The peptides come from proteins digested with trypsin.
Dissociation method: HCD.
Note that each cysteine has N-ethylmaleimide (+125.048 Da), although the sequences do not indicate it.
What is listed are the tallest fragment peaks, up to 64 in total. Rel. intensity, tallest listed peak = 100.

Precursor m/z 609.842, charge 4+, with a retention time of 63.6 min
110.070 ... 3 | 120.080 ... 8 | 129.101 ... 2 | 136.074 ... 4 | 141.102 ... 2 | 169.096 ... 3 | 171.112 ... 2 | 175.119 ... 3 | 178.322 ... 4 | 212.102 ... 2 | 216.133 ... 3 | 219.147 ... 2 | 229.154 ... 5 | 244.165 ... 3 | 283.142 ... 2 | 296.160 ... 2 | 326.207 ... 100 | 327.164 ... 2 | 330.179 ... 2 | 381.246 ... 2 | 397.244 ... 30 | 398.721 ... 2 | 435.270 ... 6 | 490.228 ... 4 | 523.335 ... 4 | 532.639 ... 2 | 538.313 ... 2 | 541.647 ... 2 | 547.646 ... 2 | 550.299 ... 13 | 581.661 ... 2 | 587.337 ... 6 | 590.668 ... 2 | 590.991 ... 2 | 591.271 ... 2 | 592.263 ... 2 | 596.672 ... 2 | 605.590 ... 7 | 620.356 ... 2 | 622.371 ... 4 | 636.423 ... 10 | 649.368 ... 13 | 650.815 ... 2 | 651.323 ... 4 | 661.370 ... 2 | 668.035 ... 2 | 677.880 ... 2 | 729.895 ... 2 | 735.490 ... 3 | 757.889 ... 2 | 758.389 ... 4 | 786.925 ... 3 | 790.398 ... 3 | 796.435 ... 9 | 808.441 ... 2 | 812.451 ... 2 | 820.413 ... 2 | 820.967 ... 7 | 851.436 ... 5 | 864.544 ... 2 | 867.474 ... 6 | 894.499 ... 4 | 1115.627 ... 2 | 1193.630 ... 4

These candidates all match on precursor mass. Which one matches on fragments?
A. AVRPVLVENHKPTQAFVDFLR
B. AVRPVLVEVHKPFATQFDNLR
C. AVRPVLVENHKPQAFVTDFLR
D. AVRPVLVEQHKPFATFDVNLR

Result: A, AVRPVLVENHKPTQAFVDFLR. Matched b and y ions by option: 24 for A, 8 for B, 16 for C and 8 for D.

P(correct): 99%
Ion assignments: 110.070 [immonium H]; 120.080 [immonium F]; 171.112 [b2+]; 175.119 [y1+]; 327.164 [internal-PTQ]; 398.721 [y6++]; 435.270 [y3+]; 523.335 [b5+]; 547.646 [b15+++]; 550.299 [y4+]; 596.672 [b16+++]; 605.590 [parent-NH3++++]; 622.371 [b11++]; 636.423 [b6+]; 649.368 [y5+]; 661.370 [y11++]; 668.035 [b18+++]; 729.895 [y12++]; 735.490 [b7+]; 786.925 [y13++]; 796.435 [y6+]; 812.451 [b15-NH3++]; 820.967 [b15++]; 851.436 [y14++]; 864.544 [b8+]; 867.474 [y7+]; 894.499 [b16++]; 1115.627 [b10+]; 1193.630 [y10+]